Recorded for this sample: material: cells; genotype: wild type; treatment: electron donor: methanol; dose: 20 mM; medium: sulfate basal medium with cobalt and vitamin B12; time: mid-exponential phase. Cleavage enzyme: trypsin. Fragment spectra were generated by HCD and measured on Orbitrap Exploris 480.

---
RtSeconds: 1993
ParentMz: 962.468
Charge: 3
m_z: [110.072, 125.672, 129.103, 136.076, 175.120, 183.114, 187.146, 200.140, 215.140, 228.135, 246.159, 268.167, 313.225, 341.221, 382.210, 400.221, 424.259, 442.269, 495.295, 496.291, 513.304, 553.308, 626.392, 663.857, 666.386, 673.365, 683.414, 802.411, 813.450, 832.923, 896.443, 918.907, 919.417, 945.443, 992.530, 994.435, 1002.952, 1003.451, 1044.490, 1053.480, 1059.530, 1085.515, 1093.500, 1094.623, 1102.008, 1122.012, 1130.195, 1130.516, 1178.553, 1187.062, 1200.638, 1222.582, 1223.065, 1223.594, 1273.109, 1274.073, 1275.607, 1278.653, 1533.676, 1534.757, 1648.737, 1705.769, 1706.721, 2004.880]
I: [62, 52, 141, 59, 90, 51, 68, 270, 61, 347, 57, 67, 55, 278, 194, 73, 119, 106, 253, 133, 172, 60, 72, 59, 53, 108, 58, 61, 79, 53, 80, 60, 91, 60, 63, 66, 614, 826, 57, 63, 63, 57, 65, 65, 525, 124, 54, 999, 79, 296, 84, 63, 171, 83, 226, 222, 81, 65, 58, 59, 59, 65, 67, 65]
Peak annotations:
| m/z | ion |
|---|---|
| 175.120 | y1 |
| 246.159 | y2 |
| 673.365 | y6 |
| 802.411 | y7 |
| 1059.530 | y9 |
| 1275.607 | y11 |
| 1648.737 | y14 |
| 1705.769 | y15 |
| 918.907 | y16 2+ |
| 2004.880 | y18 |
| 1002.952 | y18 2+ |
| 1053.480 | y19 2+ |
| 1102.008 | y20 2+ |
| 1130.516 | y21 2+ |
| 1187.062 | y22 2+ |
| 1222.582 | y23 2+ |
| 1273.109 | y24 2+ |
| 228.135 | b2 |
| 341.221 | b3 |
| 442.269 | b4 |
| 513.304 | b5 |
| 626.392 | b6 |
| 683.414 | b7 |
| 994.435 | y18-NH3 2+ |
| 1044.490 | y19-H2O 2+ |
| 1093.500 | y20-NH3 2+ |
| 1122.012 | y21-NH3 2+ |
| 1178.553 | y22-NH3 2+ |
| 424.259 | b4-H2O |
| 495.295 | b5-H2O |
| 666.386 | b7-NH3 |
| 200.140 | a2 |
| 313.225 | a3 |
| 187.146 | int. IT-CO |
| 215.140 | int. IT |
| 268.167 | int. IGP |
| 1003.451 | y18 2+ 13C |
Likeliest peptide: NLITAIGPTPAMGDEESEEKEAENLAR
Match confidence: firm, 99%
Formula: C120H197N33O47S
Monoisotopic mass: 2884.3760 Da
Intensity explained: 74%
Bond coverage: 17 of 26
Precursor neutral mass: 2884.382 Da